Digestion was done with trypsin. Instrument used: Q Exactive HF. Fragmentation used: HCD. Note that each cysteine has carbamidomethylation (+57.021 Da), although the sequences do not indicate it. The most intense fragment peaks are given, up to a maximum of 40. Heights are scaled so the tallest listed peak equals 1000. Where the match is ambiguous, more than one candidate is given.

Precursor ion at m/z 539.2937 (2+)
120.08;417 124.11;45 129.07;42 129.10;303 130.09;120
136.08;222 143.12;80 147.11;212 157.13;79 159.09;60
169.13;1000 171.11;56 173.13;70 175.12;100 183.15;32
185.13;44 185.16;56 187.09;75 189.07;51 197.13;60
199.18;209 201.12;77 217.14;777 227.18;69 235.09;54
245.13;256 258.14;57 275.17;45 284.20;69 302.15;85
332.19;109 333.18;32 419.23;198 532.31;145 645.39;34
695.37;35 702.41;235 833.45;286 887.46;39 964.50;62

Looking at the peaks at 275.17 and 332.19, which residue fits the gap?
It works out to 57.02, which fits glycine (G) (residue mass 57.02).

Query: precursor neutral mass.
In daltons, 1076.573, from (m/z − 1.00728) × 2.

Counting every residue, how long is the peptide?
A total of 10 residues.

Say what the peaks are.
[(147.11, "y1"), (275.17, "y2"), (332.19, "y3"), (419.23, "y4"), (532.31, "y5"), (645.39, "y6"), (702.41, "y7"), (833.45, "y8"), (964.50, "y9"), (245.13, "b2"), (129.10, "y1-H2O"), (130.09, "y1-NH3"), (258.14, "y2-NH3"), (217.14, "a2"), (143.12, "internal GI-CO"), (171.11, "internal GI"), (173.13, "internal LS-CO"), (189.07, "internal MG"), (199.18, "internal IL-CO"), (201.12, "internal LS"), (227.18, "internal IL"), (284.20, "internal GIL"), (302.15, "internal MGI")]

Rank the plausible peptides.
LMMGILSGQK
Assignment confidence: confident, 99%

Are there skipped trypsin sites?
None.

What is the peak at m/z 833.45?
The peak at m/z 833.45 is assigned to y8, which represents the last 8 residues (MGILSGQK), charge 1+.

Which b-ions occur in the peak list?
b2.